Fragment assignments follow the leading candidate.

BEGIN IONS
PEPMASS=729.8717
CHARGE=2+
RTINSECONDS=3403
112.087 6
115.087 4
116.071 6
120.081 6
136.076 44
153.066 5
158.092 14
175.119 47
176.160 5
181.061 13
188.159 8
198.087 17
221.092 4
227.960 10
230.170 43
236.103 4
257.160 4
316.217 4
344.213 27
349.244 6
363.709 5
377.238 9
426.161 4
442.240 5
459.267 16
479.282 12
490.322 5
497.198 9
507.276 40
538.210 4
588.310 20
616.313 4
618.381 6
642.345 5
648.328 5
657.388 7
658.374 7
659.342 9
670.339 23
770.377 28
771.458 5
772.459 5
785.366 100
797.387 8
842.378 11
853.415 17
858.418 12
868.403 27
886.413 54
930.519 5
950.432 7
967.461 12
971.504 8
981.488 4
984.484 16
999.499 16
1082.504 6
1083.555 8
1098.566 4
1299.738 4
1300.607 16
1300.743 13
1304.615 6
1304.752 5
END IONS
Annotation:
y1 +R: 175.12
y9: 1082.50
b1 +(+229.16)-F: 377.24
b2 +L: 490.32
b3 +Q: 618.38
y1-NH3: 158.09
y4-NH3: 538.21
a1: 349.24
imm. R-NH3: 112.09
imm. F: 120.08
imm. Y: 136.08
whole tag: 230.17
Plausible peptides: {"(+229.16)-FLQASQC(+57.02)GYR": "fairly high, 90%"}
Mods: a TMT 6/10/11-plex tag on the N-terminus and carbamidomethylation on C7
Formula: C61[13C]4H100N17[15N]O18S
Calculated monoisotopic mass: 1457.7288 Da
Precursor error: +0.0 ppm
Share of listed intensity explained: 23%
Cleavages seen: 4 of 9
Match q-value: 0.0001
Source protein: Melanization protease 1 (MP1, A0A126GUP6)
Protein positions: 64-73
Organism: Drosophila melanogaster
Observed mass: 1457.729 Da

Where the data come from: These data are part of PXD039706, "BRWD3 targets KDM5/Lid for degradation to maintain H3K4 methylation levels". organism=Drosophila melanogaster. Conditions of this sample: material: embryos; time: 18-24 h after egg laying; extract: anti-HA immunoprecipitation; mixed conditions: BRWD3-HA IP and Oregon-R control IP, 3 replicates each. The peptides come from proteins digested with trypsin. Recorded with HCD fragmentation (instrument: Orbitrap Fusion).